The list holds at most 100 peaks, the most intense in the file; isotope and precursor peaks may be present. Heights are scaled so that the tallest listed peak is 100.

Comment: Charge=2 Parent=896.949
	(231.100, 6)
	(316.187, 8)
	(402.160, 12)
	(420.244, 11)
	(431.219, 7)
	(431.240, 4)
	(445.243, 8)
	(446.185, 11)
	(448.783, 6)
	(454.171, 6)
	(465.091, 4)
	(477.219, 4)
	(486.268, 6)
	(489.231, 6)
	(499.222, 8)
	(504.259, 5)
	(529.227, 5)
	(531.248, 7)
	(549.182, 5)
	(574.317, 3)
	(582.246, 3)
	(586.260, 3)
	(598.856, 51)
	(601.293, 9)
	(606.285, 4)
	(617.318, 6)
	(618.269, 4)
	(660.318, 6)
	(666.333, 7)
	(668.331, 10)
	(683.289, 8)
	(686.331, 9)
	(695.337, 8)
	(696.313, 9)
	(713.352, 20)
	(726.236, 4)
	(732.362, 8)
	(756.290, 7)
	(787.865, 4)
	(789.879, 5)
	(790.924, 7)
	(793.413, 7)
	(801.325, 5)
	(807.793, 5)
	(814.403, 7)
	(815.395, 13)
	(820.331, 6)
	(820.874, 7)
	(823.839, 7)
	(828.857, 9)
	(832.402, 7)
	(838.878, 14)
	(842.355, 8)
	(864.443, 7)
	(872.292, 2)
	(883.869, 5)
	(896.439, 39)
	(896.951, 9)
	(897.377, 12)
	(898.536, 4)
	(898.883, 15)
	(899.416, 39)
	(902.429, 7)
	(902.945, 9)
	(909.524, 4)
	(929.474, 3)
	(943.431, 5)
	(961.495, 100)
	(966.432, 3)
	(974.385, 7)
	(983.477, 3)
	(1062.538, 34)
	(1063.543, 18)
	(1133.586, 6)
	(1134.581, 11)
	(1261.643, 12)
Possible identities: {"TITESQATPASQASSSVK": 0.99}
Modified residues: none
Elemental formula: C73H125N21O31
Explained intensity: 37%
Bond coverage: 9 of 17
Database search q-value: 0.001
Specificity: one end was not made by the enzyme
Stretches of unproven order: T1-I2, E4-S5, S11-S14, S15-K18
Fragment ions: y10+ = 961.495, y11+ = 1062.538, b7-H2O+ = 713.352, y11+ isotope = 1063.543, y13+ = 1261.643, y4+ = 420.244, int TESQ = 446.185, prec++ = 896.951, b3+ = 316.187, y9+ = 864.443, y14-NH3++ = 666.333, b8-H2O+ = 814.403, y8+ = 793.413, b8+ = 832.402, y12+ = 1133.586, b6+ = 660.318, y16++ = 789.879, b9+ = 929.474, b10-NH3+ = 983.477

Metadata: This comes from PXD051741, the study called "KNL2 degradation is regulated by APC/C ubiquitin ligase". The material is from Arabidopsis thaliana. Proteolysis: trypsin. Spectrometer: maXis.